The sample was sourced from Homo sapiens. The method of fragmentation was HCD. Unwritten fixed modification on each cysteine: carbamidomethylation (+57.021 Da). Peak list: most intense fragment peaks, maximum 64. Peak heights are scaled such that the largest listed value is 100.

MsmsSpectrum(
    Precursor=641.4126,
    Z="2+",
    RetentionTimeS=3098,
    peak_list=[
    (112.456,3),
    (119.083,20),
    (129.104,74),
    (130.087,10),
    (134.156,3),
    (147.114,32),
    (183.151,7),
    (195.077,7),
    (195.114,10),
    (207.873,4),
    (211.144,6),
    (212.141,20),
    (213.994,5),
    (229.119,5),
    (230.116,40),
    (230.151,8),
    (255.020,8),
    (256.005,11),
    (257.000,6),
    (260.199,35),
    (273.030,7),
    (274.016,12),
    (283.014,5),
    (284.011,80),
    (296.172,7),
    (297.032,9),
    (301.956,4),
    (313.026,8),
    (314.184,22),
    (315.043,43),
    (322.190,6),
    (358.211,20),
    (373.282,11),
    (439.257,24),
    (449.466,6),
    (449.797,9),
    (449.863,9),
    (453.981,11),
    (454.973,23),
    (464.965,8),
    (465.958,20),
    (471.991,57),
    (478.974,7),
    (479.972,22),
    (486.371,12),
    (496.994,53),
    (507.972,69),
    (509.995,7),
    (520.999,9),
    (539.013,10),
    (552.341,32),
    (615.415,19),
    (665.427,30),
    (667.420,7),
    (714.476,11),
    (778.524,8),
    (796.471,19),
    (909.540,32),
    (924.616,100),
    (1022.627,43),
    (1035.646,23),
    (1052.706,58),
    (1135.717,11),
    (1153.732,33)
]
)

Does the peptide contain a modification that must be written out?
None to report.

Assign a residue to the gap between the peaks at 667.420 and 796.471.
Peak-to-peak difference 129.051; matches glutamate (E), residue mass 129.043.

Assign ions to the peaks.
y1+ +K	147.114
y2+ +L	260.199
y3+ +L	373.282
y4+ +I	486.371
y5+ +E	615.415
y6+ +V	714.476
y8+ +PI	924.616
y10+ +TQ	1153.732
b2+ +KT	230.151
b3+ +Q	358.211
b6+ +PIV	667.420
b7+ +E	796.471
b8+ +I	909.540
b9+ +L	1022.627
b10+ +L	1135.717
y1-H2O+	129.104
y1-NH3+	130.087
y9-NH3+	1035.646
b2-H2O+	212.141
int. PIVE	439.257
int. PIVEI	552.341
int. PIVEIL	665.427

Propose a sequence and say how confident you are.
KTQPIVEILLK (0.99)